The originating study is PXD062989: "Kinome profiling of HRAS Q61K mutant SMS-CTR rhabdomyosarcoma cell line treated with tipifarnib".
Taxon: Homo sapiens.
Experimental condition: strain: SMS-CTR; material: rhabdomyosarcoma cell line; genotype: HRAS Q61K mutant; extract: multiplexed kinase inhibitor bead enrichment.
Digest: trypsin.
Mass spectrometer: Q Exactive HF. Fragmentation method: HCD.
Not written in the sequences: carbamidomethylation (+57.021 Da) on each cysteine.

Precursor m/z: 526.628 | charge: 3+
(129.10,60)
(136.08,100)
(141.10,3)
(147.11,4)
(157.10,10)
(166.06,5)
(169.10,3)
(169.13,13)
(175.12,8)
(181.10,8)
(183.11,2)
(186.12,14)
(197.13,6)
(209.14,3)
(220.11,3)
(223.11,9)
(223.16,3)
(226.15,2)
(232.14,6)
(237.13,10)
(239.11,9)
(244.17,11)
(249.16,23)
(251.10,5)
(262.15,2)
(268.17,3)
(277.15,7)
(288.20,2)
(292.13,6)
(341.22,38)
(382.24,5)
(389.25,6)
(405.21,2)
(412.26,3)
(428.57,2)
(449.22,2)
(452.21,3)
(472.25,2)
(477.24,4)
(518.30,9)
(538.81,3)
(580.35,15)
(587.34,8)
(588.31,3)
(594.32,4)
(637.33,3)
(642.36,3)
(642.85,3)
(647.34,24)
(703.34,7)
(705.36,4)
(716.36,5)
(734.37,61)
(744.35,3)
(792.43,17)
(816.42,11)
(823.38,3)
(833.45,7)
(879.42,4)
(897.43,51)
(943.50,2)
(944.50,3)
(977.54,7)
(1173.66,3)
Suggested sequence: IYQPVGKPDPAAPPK
Probability correct: 99%
Modifications: none
Chemical formula: C74H116N18O20
Share of listed intensity explained: 48%
Cleavages seen: 10 of 14
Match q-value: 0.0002
Protein match: Focal adhesion kinase 1 (PTK2, Q05397)
Taxon: Homo sapiens
Measured neutral mass: 1576.862 Da
Specificity: one end was not made by the enzyme
Order not shown by the fragments: I1-Y2, G6-K7, P8-D9, P10-A11
What each peak is: y(1)-H2O (129.10), immonium Y (136.08), y(1) (147.11), y(2)-H2O (226.15), y(2) (244.17), a(2) (249.16), b(2) (277.15), y(3) (341.22), int PVGK (382.24), b(3) (405.21), y(4) (412.26), int PDPAA (452.21), y(11)^2 (538.81), y(6) (580.35), y(12)^2 (587.34), int PVGKPD (594.32), y(13)-H2O^2 (642.36), y(13)-NH3^2 (642.85), y(8) (792.43), y(10) (977.54), y(12) (1173.66)